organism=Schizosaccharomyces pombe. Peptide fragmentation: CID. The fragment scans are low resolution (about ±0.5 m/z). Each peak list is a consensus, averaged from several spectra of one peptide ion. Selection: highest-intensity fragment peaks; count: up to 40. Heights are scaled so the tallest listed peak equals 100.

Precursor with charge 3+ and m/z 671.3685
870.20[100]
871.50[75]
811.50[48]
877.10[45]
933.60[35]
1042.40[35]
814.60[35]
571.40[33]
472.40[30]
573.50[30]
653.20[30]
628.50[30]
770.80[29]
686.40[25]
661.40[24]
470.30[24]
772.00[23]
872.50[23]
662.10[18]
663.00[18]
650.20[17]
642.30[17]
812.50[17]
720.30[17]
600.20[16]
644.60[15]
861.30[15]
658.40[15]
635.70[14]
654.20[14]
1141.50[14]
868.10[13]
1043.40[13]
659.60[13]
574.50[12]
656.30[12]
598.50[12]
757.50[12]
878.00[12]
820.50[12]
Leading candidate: SGEPVTADDLGVGGALTVLLK [99%]
Elemental formula: C88H150N22O31
Calculated monoisotopic mass: 2011.0837 Da
Source protein: C-1-tetrahydrofolate synthase, cytoplasmic (SPBC839.16, Q8WZJ7)
Taxon: Schizosaccharomyces pombe
Fragment assignments: 470.30 = b5; 472.40 = y4; 573.50 = y5; 574.50 = y5 M+1; 600.20 = b13^2+; 628.50 = b14^2+ or y13^2+; 642.30 = b7; 720.30 = b16^2+; 757.50 = y7 or b8; 770.80 = b17^2+; 811.50 = b18-H2O^2+; 814.60 = y8; 820.50 = b18^2+; 868.10 = b19-H2O^2+; 870.20 = y18^2+; 871.50 = y9; 877.10 = b19^2+; 933.60 = b20^2+; 1042.40 = b11; 1043.40 = b11 M+1; 1141.50 = b12